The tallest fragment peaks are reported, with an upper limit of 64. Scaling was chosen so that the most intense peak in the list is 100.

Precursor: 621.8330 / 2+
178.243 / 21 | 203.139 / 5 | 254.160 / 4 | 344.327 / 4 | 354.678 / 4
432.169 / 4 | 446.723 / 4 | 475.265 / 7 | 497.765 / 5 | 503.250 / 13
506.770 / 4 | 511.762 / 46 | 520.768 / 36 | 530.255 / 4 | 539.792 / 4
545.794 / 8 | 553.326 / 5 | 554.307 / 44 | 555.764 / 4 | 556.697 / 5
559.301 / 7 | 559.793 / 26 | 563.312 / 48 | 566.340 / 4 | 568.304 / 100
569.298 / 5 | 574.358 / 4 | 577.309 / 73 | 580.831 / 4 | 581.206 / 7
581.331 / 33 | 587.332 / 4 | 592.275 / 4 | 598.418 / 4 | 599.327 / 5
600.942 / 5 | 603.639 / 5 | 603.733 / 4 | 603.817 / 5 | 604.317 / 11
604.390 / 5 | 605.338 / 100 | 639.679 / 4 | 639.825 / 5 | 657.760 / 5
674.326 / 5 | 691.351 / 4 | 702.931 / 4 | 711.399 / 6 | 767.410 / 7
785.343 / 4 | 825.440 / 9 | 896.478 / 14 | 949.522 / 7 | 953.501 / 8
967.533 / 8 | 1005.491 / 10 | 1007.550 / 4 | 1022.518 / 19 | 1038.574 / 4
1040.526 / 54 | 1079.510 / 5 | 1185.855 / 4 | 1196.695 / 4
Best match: WPRIASNAGSIA
Match confidence: 99%
Alternative assignments: n/a
Mods: none
Error: -0.2 ppm
Bonds covered: 7 of 11
Organism: Homo sapiens
Observed mass: 1241.651 Da
Fragment ions:
178.243 / 21 [n/a] | 203.139 / 5 [y2] | 254.160 / 4 [int. PR] | 344.327 / 4 [n/a] | 354.678 / 4 [n/a]
432.169 / 4 [n/a] | 446.723 / 4 [n/a] | 475.265 / 7 [n/a] | 497.765 / 5 [n/a] | 503.250 / 13 [n/a]
506.770 / 4 [n/a] | 511.762 / 46 [b10-H2O++] | 520.768 / 36 [b10++] | 530.255 / 4 [n/a] | 539.792 / 4 [n/a]
545.794 / 8 [n/a] | 553.326 / 5 [b4] | 554.307 / 44 [n/a] | 555.764 / 4 [n/a] | 556.697 / 5 [n/a]
559.301 / 7 [n/a] | 559.793 / 26 [n/a] | 563.312 / 48 [n/a] | 566.340 / 4 [n/a] | 568.304 / 100 [b11-H2O++]
569.298 / 5 [n/a] | 574.358 / 4 [n/a] | 577.309 / 73 [b11++] | 580.831 / 4 [n/a] | 581.206 / 7 [n/a]
581.331 / 33 [n/a] | 587.332 / 4 [n/a] | 592.275 / 4 [n/a] | 598.418 / 4 [n/a] | 599.327 / 5 [n/a]
600.942 / 5 [n/a] | 603.639 / 5 [n/a] | 603.733 / 4 [n/a] | 603.817 / 5 [n/a] | 604.317 / 11 [n/a]
604.390 / 5 [n/a] | 605.338 / 100 [n/a] | 639.679 / 4 [n/a] | 639.825 / 5 [n/a] | 657.760 / 5 [n/a]
674.326 / 5 [n/a] | 691.351 / 4 [n/a] | 702.931 / 4 [n/a] | 711.399 / 6 [b6] | 767.410 / 7 [n/a]
785.343 / 4 [n/a] | 825.440 / 9 [b7] | 896.478 / 14 [b8] | 949.522 / 7 [n/a] | 953.501 / 8 [b9]
967.533 / 8 [n/a] | 1005.491 / 10 [n/a] | 1007.550 / 4 [n/a] | 1022.518 / 19 [b10-H2O] | 1038.574 / 4 [y11-H2O]
1040.526 / 54 [b10] | 1079.510 / 5 [n/a] | 1185.855 / 4 [n/a] | 1196.695 / 4 [n/a]

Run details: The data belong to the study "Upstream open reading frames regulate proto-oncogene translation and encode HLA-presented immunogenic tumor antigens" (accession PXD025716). Sample from Homo sapiens. Sample conditions: material: CD34-enriched hematopoietic progenitor cells from mobilized blood; clinical group: benign (no hematological malignancy); extract: HLA class I peptides (W6/32 immunoaffinity); method: nano-LC-MS/MS, Orbitrap Fusion Lumos, CID, positive. No digest: the peptides were measured without adding a protease. Fragmentation type: CID.